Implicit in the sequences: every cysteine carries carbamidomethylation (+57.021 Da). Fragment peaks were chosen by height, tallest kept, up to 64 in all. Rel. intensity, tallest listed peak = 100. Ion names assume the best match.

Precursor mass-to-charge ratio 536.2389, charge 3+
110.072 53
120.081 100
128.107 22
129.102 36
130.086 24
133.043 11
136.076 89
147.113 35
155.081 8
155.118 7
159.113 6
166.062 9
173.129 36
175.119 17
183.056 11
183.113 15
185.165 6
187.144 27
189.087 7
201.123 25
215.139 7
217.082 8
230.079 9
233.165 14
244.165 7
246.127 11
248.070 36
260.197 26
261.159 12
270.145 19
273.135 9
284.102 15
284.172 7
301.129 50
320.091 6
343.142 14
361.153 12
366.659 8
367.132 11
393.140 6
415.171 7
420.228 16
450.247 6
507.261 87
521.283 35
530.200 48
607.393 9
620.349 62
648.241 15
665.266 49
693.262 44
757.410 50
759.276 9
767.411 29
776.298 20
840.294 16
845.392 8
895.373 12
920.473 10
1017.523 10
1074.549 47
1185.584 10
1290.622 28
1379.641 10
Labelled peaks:
* 147.113 = y1 +K
* 260.197 = y2 +I
* 420.228 = y3 +C
* 507.261 = y4 +S
* 620.349 = y5 +I
* 767.411 = y6 +F
* 301.129 = b2 +YH
* 415.171 = b3 +N
* 530.200 = b4 +D
* 693.262 = b5 +Y
* 840.294 = b6 +M[Oxidation]
* 129.102 = y1-H2O
* 130.086 = y1-NH3
* 1379.641 = y11-CH4SO
* 776.298 = b6-CH4SO
* 273.135 = a2
* 665.266 = a5
* 173.129 = int(IS-CO)
* 183.113 = int(IS-H2O)
* 201.123 = int(IS)
* 230.079 = int(ND)
* 233.165 = int(FI-CO)
* 248.070 = int(SC)
* 261.159 = int(FI)
* 343.142 = int(ISC-H2O)
* 361.153 = int(ISC)
* 393.140 = int(NDY)
* 110.072 = imm. H
* 120.081 = imm. F
* 133.043 = imm. C(cam)
* 136.076 = imm. Y
Call: YHNDYM[Oxidation]FISCIK
Reliability: high, 99%
Monoisotopic mass: 1605.6956 Da
Share of listed intensity explained: 68%
Backbone bonds with an ion: 10 of 11
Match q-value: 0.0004
Taxon: Spodoptera frugiperda

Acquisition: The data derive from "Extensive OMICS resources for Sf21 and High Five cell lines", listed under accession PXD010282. Species in the dataset: Spodoptera frugiperda and Trichoplusia ni. Sample details: strain: Sf21; material: cells; extract: tryptic peptides, high pH reversed-phase prefractionated; method: MaxQuant Andromeda peak list, HCD FTMS. The enzyme used for digestion was trypsin. Note that fragments of known charge are reported as if singly charged.